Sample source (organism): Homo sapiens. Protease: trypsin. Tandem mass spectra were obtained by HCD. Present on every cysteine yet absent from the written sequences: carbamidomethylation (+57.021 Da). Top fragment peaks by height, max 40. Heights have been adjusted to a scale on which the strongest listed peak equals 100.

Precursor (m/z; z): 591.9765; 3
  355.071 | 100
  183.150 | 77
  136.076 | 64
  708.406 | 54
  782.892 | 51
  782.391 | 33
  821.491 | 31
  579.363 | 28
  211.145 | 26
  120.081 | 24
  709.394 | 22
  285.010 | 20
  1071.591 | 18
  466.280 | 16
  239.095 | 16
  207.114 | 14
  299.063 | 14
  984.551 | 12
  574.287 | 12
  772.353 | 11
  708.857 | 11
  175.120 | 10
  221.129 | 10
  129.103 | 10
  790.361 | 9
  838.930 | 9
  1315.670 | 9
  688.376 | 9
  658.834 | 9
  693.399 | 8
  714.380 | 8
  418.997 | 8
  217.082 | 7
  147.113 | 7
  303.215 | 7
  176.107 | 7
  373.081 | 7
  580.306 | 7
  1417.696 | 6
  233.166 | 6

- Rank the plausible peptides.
  PIFTDESYLELYRK (confidence 99%)

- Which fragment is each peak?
  y1 (147.11), y2 (303.22), y3 (466.28), y4 (579.36), y5 (708.41), y6 (821.49), y7 (984.55), y8 (1071.59), y10 (1315.67), y11^2 (708.86), y12^2 (782.39), y13^2 (838.93), b2 (211.15), b5 (574.29), b7 (790.36), y1-H2O (129.10), b7-H2O (772.35), a2 (183.15), TD internal (217.08), immonium F (120.08), immonium Y (136.08), y12^2+i (782.89)

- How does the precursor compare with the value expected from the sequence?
  Against the calculated m/z of 591.9734, the error is +5.2 ppm.

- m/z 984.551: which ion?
  The peak at m/z 984.551 is assigned to y7, which represents the last 7 residues (YLELYRK), charge 1+.

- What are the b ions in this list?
  b2, b5 and b7.

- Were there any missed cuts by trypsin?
  It contains 1, located after R13.